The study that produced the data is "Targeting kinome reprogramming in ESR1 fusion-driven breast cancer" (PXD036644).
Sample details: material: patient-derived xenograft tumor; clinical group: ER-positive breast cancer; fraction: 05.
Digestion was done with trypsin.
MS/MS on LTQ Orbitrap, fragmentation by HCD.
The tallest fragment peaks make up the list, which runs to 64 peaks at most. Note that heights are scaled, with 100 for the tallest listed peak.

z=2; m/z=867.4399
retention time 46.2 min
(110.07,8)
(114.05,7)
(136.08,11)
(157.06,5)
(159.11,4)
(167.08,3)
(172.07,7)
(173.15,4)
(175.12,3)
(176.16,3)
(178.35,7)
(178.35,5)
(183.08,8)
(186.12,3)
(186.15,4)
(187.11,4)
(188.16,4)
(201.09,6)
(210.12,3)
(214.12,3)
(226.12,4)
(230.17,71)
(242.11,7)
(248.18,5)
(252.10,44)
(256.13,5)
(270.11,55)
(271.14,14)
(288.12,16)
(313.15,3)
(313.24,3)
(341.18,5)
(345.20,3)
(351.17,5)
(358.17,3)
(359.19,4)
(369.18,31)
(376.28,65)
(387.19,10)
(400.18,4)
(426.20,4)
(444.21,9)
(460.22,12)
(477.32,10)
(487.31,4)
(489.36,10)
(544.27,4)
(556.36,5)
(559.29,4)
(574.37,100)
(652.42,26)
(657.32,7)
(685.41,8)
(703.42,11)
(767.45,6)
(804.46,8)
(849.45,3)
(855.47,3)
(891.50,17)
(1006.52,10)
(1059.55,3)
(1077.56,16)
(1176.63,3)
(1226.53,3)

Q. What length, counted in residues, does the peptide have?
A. Its length is 15 residues.

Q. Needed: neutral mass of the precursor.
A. The expression (m/z − 1.00728) × 2 evaluates to 1732.865 Da.

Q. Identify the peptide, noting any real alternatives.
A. [Acetyl]-ASSVGNVADSTEPTK[TMT6plex]
Certainty: near certain

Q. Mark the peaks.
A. 376.28 y1 | 477.32 y2 | 574.37 y3 | 703.42 y4 | 804.46 y5 | 891.50 y6 | 1006.52 y7 | 1077.56 y8 | 1176.63 y9 | 114.05 b1 | 201.09 b2 | 288.12 b3 | 387.19 b4 | 444.21 b5 | 657.32 b7 | 556.36 y3-H2O | 685.41 y4-H2O | 1059.55 y8-H2O | 183.08 b2-H2O | 270.11 b3-H2O | 369.18 b4-H2O | 426.20 b5-H2O | 359.19 a4 | 159.11 internal SV-CO | 172.07 internal GN | 186.12 internal NV-CO | 187.11 internal SV | 214.12 internal NV | 271.14 internal VGN | 358.17 internal SVGN | 400.18 internal NVAD | 230.17 whole tag